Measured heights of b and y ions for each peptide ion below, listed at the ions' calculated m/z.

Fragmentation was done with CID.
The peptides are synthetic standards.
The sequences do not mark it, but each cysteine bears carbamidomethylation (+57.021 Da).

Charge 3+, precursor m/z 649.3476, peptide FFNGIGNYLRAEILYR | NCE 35
<peaks>
295.144|7.00 [b2]
338.182|1.00 [y2]
382.719|2.00 [y6²⁺]
409.187|2.00 [b3]
451.266|2.00 [y3]
460.769|3.00 [y7²⁺]
466.208|2.00 [b4]
517.311|4.00 [y8²⁺]
564.350|6.00 [y4]
579.293|5.00 [b5]
591.806|1.00 [b10²⁺]
598.843|2.00 [y9²⁺]
627.325|3.00 [b11²⁺]
636.314|1.00 [b6]
655.864|2.00 [y10²⁺]
684.375|62.01 [y11²⁺]
691.846|1.00 [b12²⁺]
693.393|1.00 [y5]
740.917|8.00 [y12²⁺]
748.388|2.00 [b13²⁺]
764.430|2.00 [y6]
769.428|34.01 [y13²⁺]
804.930|2.00 [b14²⁺]
826.449|100.00 [y14²⁺]
899.984|6.00 [y15²⁺]
</peaks>

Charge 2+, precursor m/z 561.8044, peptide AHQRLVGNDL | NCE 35
<peaks>
209.103|31.57 [b2]
247.129|8.42 [y2]
303.677|2.11 [b5²⁺]
337.162|10.53 [b3]
353.211|12.63 [b6²⁺]
361.172|3.16 [y3]
381.722|3.16 [b7²⁺]
418.193|17.90 [y4]
438.744|41.06 [b8²⁺]
493.263|11.58 [b4]
496.257|100.00 [b9²⁺]
517.262|26.32 [y5]
526.286|37.89 [y9²⁺]
606.347|23.16 [b5]
630.346|5.26 [y6]
705.415|93.70 [b6]
762.437|11.58 [b7]
786.447|17.90 [y7]
876.480|5.26 [b8]
914.505|61.04 [y8]
991.507|1.05 [b9]
</peaks>

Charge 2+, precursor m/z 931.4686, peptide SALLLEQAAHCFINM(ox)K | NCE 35
<peaks>
385.245|18.18 [b4]
408.191|27.27 [y3]
498.329|18.18 [b5]
521.275|9.09 [y4]
627.371|9.09 [b6]
668.344|18.18 [y5]
727.877|9.09 [b13²⁺]
739.350|18.18 [y12²⁺]
784.898|9.09 [b14²⁺]
795.892|9.09 [y13²⁺]
826.467|36.35 [b8]
828.374|54.54 [y6]
852.434|18.18 [y14²⁺]
858.416|27.27 [b15²⁺]
897.504|18.18 [b9]
965.433|45.46 [y7]
1034.563|45.46 [b10]
1036.470|54.54 [y8]
1107.507|36.35 [y9]
1194.594|18.18 [b11]
1235.566|18.18 [y10]
1341.662|36.35 [b12]
1364.609|27.27 [y11]
1454.746|100.00 [b13]
1477.693|18.18 [y12]
1568.789|27.27 [b14]
</peaks>

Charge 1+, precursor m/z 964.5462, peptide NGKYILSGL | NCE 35
<peaks>
300.167|2.00 [b3]
389.239|1.00 [y4]
463.230|18.99 [b4]
502.324|2.00 [y5]
576.314|64.99 [b5]
665.387|8.00 [y6]
689.398|100.00 [b6]
776.430|71.00 [b7]
793.482|17.00 [y7]
833.452|46.00 [b8]
850.503|8.00 [y8]
</peaks>

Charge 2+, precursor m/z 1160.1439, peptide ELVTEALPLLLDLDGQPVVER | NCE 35
<peaks>
403.230|4.00 [y3]
599.351|37.01 [y5]
643.330|6.00 [b6]
727.410|3.00 [y6]
756.414|13.00 [b7]
782.441|2.00 [y14²⁺]
784.431|18.99 [y7]
838.983|1.00 [y15²⁺]
853.467|1.00 [b8]
899.458|16.00 [y8]
966.551|6.00 [b9]
989.546|2.00 [y18²⁺]
1012.542|10.00 [y9]
1079.635|11.00 [b10]
1127.569|31.01 [y10]
1192.719|6.00 [b11]
1240.653|28.00 [y11]
1307.746|6.00 [b12]
1353.737|11.00 [y12]
1420.830|5.00 [b13]
1466.821|2.00 [y13]
1535.857|8.00 [b14]
1563.874|100.00 [y14]
1592.878|3.00 [b15]
1676.958|9.00 [y15]
1720.937|22.00 [b16]
1747.995|4.00 [y16]
1917.058|4.00 [b18]
</peaks>

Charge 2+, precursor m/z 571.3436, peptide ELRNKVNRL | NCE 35
<peaks>
288.203|1.16 [y2]
399.235|1.16 [b3]
450.280|20.94 [y7²⁺]
501.314|4.65 [y4]
505.796|51.17 [b8²⁺]
506.822|100.00 [y8²⁺]
513.278|2.33 [b4]
629.409|2.33 [y5]
641.373|2.33 [b5]
740.441|1.16 [b6]
743.452|10.47 [y6]
854.484|2.33 [b7]
</peaks>

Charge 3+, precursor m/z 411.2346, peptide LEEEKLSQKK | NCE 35
<peaks>
147.113|16.66 [y1]
243.134|8.33 [b2]
245.653|16.66 [y4²⁺]
302.195|100.00 [y5²⁺]
372.177|16.66 [b3]
403.266|16.66 [y3]
430.764|16.66 [y7²⁺]
490.298|75.00 [y4]
495.285|66.65 [y8²⁺]
501.219|16.66 [b4]
543.295|33.33 [b9²⁺]
559.806|41.67 [y9²⁺]
629.314|41.67 [b5]
</peaks>

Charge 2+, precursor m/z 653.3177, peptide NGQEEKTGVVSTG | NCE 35
<peaks>
264.119|23.07 [y3]
363.187|11.54 [y4]
462.256|11.54 [y5]
472.228|34.62 [b9²⁺]
503.756|7.69 [y10²⁺]
519.277|7.69 [y6]
521.762|57.71 [b10²⁺]
558.215|23.07 [b5]
565.278|61.52 [b11²⁺]
567.786|11.54 [y11²⁺]
615.802|23.07 [b12²⁺]
620.325|23.07 [y7]
686.310|15.38 [b6]
748.420|19.23 [y8]
787.358|15.38 [b7]
844.380|11.54 [b8]
877.463|15.38 [y9]
943.448|73.10 [b9]
1006.505|30.76 [y10]
1042.516|100.00 [b10]
1129.548|11.54 [b11]
</peaks>